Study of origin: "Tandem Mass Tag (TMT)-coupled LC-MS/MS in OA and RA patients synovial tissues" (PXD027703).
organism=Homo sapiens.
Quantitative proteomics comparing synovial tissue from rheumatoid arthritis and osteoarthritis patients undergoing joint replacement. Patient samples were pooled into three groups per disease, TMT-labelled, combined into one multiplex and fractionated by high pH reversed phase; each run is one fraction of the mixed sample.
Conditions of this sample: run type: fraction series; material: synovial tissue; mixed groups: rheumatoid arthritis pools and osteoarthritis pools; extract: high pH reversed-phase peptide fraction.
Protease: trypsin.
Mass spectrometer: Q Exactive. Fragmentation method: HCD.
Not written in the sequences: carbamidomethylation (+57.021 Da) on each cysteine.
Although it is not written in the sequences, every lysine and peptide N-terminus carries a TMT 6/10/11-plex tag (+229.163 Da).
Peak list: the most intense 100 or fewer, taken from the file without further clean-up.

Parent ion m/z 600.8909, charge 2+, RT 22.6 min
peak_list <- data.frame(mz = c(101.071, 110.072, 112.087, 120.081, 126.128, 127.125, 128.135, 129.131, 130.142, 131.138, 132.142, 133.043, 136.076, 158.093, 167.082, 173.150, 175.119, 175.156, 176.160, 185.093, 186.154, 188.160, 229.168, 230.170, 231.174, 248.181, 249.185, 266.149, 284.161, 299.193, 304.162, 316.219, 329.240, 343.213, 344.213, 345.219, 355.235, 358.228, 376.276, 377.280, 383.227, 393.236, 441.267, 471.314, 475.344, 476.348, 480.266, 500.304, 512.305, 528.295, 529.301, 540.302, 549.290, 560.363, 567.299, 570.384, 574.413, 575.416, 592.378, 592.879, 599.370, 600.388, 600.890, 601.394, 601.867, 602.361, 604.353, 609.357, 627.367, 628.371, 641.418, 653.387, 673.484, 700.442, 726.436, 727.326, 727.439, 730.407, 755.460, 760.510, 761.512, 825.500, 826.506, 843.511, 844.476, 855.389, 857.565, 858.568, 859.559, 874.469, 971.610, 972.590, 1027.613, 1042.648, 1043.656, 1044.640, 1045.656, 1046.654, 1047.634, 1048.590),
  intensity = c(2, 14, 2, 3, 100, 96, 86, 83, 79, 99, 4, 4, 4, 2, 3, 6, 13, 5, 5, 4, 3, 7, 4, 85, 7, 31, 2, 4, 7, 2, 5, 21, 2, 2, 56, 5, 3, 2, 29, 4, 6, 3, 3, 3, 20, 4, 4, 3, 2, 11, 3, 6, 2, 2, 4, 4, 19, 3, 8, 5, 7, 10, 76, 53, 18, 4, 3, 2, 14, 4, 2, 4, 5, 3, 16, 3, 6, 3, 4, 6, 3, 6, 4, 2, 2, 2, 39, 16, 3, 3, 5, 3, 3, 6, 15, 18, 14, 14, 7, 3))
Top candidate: NPSVVVK (confidence 0.99)
PTMs: only the fixed ones | Formula: C49[13C]8H99N11[15N]2O14 | Error: +2.4 ppm | Intensity explained: 78% | Backbone bonds with an ion: 6 of 6 | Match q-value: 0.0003 | Protein: Collagen alpha-3(VI) chain (COL6A3, P12111) | Protein positions: 1150-1156 | Protein's organism: Homo sapiens | Precursor neutral mass: 1199.767 Da
Ion assignments:
  376.276 y1
  475.344 y2
  574.413 y3
  673.484 y4
  760.510 y5
  857.565 y6
  344.213 b1
  441.267 b2
  528.295 b3
  627.367 b4
  726.436 b5
  825.500 b6
  609.357 b4-18
  316.219 a1
  500.304 a3
  599.370 a4
  592.378 parent-17^2+
  600.890 parent^2+
  266.149 int. PSV-18
  284.161 int. PSV
  383.227 int. PSVV
  230.170 cleaved tag
  126.128 tag reporter
  127.125 tag reporter
  128.135 tag reporter
  129.131 tag reporter
  130.142 tag reporter
  131.138 tag reporter
  132.142 tag reporter M+1
  231.174 cleaved tag M+1
  345.219 b1 M+1
  377.280 y1 M+1
  476.348 y2 M+1
  529.301 b3 M+1
  575.416 y3 M+1
  592.879 parent-17^2+ M+1
  601.394 parent^2+ M+1
  628.371 b4 M+1
  727.439 b5 M+1
  761.512 y5 M+1
  826.506 b6 M+1
  858.568 y6 M+1